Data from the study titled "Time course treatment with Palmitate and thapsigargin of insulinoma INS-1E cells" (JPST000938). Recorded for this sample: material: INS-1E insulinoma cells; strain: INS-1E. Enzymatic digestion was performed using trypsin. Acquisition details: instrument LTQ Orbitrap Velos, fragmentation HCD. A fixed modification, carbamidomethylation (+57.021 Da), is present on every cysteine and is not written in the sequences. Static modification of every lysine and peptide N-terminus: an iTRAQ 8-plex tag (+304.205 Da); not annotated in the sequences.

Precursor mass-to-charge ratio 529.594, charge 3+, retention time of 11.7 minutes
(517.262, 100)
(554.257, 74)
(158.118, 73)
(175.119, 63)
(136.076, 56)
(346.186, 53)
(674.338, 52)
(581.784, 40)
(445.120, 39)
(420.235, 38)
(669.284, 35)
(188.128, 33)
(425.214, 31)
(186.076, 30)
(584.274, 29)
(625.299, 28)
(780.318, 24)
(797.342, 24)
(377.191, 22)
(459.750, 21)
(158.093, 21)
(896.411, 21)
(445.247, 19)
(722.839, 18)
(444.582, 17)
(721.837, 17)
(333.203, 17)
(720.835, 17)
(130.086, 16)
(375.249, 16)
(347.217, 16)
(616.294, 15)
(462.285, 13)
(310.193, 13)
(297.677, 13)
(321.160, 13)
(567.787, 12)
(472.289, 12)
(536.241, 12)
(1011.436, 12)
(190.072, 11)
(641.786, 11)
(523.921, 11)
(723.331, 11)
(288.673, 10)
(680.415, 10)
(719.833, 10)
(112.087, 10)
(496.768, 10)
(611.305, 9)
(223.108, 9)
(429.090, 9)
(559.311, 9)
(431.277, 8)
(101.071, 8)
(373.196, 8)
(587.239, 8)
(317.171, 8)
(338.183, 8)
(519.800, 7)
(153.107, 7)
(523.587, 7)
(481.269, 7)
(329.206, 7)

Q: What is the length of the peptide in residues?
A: A total of 10 residues.

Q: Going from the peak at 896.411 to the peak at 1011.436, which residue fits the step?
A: The residue matching the gap of 115.025 is aspartate (D), residue mass 115.027.

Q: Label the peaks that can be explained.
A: 175.119 [y1 +R] | 338.183 [y2 +Y] | 425.214 [y3 +S] | 554.257 [y4 +E] | 669.284 [y5 +D] | 797.342 [y6 +Q] | 896.411 [y7 +V] | 1011.436 [y8 +D] | 584.274 [y9++ +R] | 420.235 [b1 +D] | 288.673 [b2++ +R] | 346.186 [b3++ +D] | 459.750 [b5++ +VQ] | 517.262 [b6++ +D] | 581.784 [b7++ +E] | 625.299 [b8++ +S] | 158.093 [y1-NH3] | 321.160 [y2-NH3] | 536.241 [y4-H2O] | 780.318 [y6-NH3] | 559.311 [b2-NH3] | 674.338 [b3-NH3] | 616.294 [b8-H2O++] | 523.587 [prec-H2O+++] | 523.921 [prec-NH3+++] | 101.071 [immonium Q] | 112.087 [immonium R-NH3] | 136.076 [immonium Y]

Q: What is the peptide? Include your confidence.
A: DRDVQDESYR
Probability: 99%

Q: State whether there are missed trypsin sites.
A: Missed sites: 1, after R2.

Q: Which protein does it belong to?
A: Pseudouridylate synthase 1 homolog (Pus1, Q4KM92, Rattus norvegicus), residues 210 to 219.

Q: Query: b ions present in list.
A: b1, b2, b3, b5, b6, b7 and b8.